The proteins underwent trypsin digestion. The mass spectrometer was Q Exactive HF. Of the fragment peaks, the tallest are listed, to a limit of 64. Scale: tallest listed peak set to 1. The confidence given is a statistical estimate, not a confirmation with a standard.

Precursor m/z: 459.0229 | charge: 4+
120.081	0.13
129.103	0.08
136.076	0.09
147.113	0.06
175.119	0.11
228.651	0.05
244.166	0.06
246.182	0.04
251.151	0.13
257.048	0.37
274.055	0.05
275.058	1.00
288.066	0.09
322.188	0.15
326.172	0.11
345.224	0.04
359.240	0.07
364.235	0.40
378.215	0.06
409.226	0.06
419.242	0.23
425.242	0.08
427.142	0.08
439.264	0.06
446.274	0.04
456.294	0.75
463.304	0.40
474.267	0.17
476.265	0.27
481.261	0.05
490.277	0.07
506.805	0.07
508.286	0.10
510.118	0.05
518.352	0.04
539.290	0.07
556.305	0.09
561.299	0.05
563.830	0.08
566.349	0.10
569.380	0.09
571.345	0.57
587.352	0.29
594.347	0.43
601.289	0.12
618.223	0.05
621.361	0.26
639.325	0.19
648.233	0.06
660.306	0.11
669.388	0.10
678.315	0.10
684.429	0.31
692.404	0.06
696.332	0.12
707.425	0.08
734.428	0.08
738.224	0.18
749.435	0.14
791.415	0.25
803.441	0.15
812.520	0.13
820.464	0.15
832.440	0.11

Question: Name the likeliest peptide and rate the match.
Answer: LHLVMINAEKLPEVVK (0.99)

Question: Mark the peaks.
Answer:
147.11  y1
246.18  y2
571.35  y5
684.43  y6
812.52  y7
506.81  y9++
563.83  y10++
251.15  b2
364.24  b3
463.30  b4
594.35  b5
707.43  b6
129.10  y1-H2O
566.35  a5
326.17  PEV internal
425.24  PEVV internal
481.26  HLVM internal

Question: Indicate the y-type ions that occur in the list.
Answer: y1, y2, y5, y6, y7, y9 and y10.